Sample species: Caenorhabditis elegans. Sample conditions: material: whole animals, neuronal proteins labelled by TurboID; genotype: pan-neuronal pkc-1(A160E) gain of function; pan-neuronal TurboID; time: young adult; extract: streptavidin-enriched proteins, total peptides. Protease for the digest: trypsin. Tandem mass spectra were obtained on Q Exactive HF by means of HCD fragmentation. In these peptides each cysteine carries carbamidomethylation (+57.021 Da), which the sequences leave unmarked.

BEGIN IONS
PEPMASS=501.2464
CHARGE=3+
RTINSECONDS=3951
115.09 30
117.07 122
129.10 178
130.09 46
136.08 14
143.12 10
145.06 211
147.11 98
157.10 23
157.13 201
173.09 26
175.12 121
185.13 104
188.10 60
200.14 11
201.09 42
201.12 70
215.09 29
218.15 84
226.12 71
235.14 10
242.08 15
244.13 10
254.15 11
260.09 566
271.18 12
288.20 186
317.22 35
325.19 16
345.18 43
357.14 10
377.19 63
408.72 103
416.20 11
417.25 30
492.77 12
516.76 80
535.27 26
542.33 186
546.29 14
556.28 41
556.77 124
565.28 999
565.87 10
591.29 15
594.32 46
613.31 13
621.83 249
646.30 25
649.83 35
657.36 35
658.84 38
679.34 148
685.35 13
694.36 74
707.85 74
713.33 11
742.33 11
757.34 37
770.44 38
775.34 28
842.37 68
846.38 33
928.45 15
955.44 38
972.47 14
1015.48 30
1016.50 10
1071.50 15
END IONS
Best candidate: SGDLPSENREELR - firm, 99%
Modifications: none; Formula: C60H100N20O25; Precursor mass error: +0.3 ppm; Cleavages seen: 10 of 12; Measured neutral mass: 1500.717 Da
Identified fragments:
| m/z | ion |
|---|---|
| 117.07 | a2 |
| 145.06 | b2 |
| 175.12 | y1 |
| 242.08 | b3-H2O |
| 260.09 | b3 |
| 271.18 | y2-NH3 |
| 288.20 | y2 |
| 408.72 | y6²⁺ |
| 417.25 | y3 |
| 516.76 | y8²⁺ |
| 546.29 | y4 |
| 556.28 | y9-H2O²⁺ |
| 556.77 | y9-NH3²⁺ |
| 565.28 | y9²⁺ |
| 613.31 | y10-NH3²⁺ |
| 621.83 | y10²⁺ |
| 679.34 | y11²⁺ |
| 707.85 | y12²⁺ |
| 928.45 | y7-NH3 |
| 1015.48 | y8-NH3 |
Further peaks fit a co-eluting peptide: LAESSDKIDPQVAK (3+, m/z 500.93): y1 147.11, b2 185.13, y2 218.15, y3 317.22, y5 542.33, y6 657.36, y7 770.44